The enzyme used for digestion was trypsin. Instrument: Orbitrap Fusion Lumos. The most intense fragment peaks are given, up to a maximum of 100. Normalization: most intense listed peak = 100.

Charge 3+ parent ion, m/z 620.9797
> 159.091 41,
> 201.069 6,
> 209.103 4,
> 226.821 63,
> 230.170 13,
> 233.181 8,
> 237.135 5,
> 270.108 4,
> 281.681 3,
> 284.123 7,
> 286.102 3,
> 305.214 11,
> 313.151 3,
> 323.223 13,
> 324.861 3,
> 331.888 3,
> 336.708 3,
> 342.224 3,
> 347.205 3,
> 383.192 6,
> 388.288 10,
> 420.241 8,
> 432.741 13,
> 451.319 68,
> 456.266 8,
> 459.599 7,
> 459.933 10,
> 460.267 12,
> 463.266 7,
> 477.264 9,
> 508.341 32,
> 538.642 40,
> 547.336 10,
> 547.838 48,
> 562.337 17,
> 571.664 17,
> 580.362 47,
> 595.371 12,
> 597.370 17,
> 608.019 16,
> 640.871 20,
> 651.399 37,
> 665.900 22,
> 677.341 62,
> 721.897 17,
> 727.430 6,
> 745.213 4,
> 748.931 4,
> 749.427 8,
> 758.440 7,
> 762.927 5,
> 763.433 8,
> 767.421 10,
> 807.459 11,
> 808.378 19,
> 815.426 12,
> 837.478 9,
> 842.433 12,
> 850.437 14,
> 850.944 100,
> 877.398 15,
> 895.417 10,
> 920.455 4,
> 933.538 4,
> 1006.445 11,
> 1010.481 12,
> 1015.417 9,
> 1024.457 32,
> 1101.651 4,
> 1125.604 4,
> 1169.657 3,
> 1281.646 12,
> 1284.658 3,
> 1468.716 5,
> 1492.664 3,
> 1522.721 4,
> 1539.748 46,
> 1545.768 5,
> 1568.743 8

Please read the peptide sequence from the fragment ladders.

The 3+ precursor at m/z 620.9797 corresponds to a neutral mass of 1859.917 Da.

y ladder (C-terminus first), start = water + proton (19.018):
y1 451.319: +432.301 = K(+304.21)
y2 580.362: +129.043 = E
y3 651.399: +71.037 = A
y4 837.478: +186.079 = W
Intact peptide (MH+) less the final y ion: 1023.45 = unidentified residues

b ladder from the N-terminus, baseline proton = 1.007:
b2 477.264: +476.257 = perhaps D + G, after taking off the terminal +304.21 (order unknown)
b4 677.341: +200.077 = perhaps A + E, or C + P (order unknown)
b5 808.378: +131.037 = M
b6 895.417: +87.039 = S
b7 1024.457: +129.040 = E

Result: {476.257}{200.077}MSEWAEK(tmtpro), incomplete where a mass is shown.

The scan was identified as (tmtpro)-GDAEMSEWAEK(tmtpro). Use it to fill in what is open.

(tmtpro)-GD weighs 476.256, for the gap of 476.257.
AE weighs 200.080, for the gap of 200.077.
Peptide mass: 1859.922 Da (calculated).

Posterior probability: 98%
Explained peaks: 451.319 (y1), 580.362 (y2), 651.399 (y3), 837.478 (y4), 477.264 (b2), 677.341 (b4), 808.378 (b5), 895.417 (b6), 1024.457 (b7), 281.681 (y2-H2O²⁺), 877.398 (b6-H2O), 1006.445 (b7-H2O), 159.091 (imm(W)), 305.214 (intact tag)